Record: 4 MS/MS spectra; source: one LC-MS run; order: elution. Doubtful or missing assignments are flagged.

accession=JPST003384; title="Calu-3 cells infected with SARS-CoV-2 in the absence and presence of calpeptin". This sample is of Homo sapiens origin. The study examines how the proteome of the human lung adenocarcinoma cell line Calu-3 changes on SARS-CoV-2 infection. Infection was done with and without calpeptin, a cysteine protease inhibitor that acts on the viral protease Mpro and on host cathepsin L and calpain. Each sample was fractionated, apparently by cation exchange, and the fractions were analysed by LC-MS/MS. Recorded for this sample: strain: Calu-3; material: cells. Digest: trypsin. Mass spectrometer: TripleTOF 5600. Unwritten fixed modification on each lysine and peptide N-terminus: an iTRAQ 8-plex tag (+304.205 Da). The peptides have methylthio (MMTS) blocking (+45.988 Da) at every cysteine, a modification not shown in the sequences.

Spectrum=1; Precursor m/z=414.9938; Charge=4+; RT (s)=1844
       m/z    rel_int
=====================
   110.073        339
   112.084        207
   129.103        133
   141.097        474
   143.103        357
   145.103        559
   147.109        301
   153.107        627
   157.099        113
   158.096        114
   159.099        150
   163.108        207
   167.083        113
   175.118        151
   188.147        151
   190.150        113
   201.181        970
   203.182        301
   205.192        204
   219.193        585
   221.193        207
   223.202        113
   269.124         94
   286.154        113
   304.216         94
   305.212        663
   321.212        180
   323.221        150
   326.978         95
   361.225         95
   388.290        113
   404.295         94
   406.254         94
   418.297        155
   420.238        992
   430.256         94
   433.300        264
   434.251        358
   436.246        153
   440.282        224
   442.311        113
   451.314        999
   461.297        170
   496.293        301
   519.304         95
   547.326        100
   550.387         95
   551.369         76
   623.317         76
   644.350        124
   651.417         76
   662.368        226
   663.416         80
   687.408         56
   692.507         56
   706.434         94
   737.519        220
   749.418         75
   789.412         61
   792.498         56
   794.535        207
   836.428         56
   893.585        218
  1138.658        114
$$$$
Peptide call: DVFERPSAK 75%; something unlisted 25%
Measured neutral mass: 1655.946 Da
Identified fragments:
305.21,whole tag
420.24,b1
451.31,y1
496.29,y6(2+)
519.30,b2
706.43,y4

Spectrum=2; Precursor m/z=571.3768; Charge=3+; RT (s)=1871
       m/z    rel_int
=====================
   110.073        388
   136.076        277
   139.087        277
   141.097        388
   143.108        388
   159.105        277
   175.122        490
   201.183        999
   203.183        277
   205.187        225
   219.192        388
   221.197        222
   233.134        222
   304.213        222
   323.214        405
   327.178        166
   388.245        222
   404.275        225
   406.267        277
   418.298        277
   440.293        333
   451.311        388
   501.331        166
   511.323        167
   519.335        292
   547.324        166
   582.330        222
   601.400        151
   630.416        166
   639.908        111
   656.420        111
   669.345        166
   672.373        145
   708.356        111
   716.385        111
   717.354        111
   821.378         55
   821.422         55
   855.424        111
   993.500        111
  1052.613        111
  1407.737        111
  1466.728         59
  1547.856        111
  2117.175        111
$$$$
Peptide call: unknown
Measured neutral mass: 1711.109 Da

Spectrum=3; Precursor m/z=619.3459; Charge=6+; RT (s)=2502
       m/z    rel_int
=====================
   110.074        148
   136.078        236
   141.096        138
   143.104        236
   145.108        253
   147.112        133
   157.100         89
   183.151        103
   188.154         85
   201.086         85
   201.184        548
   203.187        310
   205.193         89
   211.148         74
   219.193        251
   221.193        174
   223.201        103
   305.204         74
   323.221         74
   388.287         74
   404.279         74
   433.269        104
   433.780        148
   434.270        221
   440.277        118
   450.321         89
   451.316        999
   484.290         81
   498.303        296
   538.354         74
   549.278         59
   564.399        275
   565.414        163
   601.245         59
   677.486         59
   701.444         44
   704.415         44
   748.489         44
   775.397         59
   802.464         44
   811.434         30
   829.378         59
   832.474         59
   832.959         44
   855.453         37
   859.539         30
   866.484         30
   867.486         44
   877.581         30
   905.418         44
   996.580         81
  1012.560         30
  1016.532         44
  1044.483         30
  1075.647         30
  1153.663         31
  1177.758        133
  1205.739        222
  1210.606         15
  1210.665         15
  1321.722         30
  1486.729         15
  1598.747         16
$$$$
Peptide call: EKEPIVGSTDYGKDEDSAEALLK 90%
Monoisotopic mass: 3710.0337 Da; Bond coverage: 8 of 22; Measured neutral mass: 3710.032 Da
Identified fragments:
136.08,immonium Y
433.78,b2(2+)
451.32,y1
498.30,b3(2+)
564.40,y2
677.49,y3
832.96,b10(2+)
859.54,y5-H2O
877.58,y5
1205.74,b5

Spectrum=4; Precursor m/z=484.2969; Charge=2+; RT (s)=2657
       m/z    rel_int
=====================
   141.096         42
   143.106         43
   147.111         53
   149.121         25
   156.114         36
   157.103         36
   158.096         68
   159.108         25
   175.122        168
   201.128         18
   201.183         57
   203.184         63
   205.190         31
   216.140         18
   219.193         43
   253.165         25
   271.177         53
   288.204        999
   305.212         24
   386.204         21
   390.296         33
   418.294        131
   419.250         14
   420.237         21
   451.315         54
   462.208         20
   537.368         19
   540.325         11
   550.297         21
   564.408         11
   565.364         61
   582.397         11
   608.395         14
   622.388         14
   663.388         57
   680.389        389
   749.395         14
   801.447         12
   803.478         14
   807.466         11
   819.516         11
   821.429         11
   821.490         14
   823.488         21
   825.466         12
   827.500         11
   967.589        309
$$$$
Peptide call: not identified
Measured neutral mass: 966.579 Da